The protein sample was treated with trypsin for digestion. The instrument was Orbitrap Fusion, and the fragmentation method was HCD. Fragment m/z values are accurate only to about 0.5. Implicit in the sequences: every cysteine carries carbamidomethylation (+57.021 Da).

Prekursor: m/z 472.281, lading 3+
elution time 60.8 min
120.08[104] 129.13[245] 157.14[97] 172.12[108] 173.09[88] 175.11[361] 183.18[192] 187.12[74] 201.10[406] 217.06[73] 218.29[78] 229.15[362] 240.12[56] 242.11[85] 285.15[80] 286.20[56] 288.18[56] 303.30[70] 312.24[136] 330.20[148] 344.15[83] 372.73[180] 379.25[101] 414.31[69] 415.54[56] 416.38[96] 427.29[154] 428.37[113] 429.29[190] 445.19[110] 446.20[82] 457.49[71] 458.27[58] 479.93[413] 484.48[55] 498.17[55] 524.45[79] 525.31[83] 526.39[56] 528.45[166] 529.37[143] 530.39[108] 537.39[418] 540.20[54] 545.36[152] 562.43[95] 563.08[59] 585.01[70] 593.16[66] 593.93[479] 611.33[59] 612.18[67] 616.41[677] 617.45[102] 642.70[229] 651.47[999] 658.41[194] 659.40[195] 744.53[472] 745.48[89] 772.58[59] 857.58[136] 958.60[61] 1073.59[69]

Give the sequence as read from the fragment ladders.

Precursor neutral mass is 1413.821 Da (m/z 472.281, charge state 3+).

Take water plus a proton (19.018) as the start and read the y series from the C-terminus:
y1 175.11: +156.09 = R
y2 303.30: +128.19 = K/Q
y3 416.38: +113.08 = L/I
y4 545.36: +128.98 = E
y5 616.41: +71.05 = A
y6 744.53: +128.12 = K/Q
y7 857.58: +113.05 = L/I
y8 958.60: +101.02 = T
y9 1073.59: +114.99 = D
Intact peptide (MH+) less the final y ion: 341.24 = a gap that this step does not resolve

Putting the steps together: <341.24>DTL(K/Q)AEL(K/Q)R. This is not a full sequence. I and L are not distinguished.

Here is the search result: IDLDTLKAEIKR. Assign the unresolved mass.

341.24 = IDL (calculated 341.195)
The whole peptide comes to 1413.819 Da, against 1413.821 measured.

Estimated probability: 0.99
Identified fragments: 175.11: y1, 303.30: y2, 416.38: y3, 545.36: y4, 616.41: y5, 744.53: y6, 372.73: y6++, 857.58: y7, 958.60: y8, 479.93: y8++, 1073.59: y9, 537.39: y9++, 593.93: y10++, 651.47: y11++, 229.15: b2, 157.14: y1-H2O, 285.15: y2-H2O, 585.01: y10-H2O++, 540.20: b5-H2O, 201.10: a2, 429.29: y7++ or a4, 528.45: y9-H2O++ or y4-NH3, 617.45: y5 isotope, 745.48: y6 isotope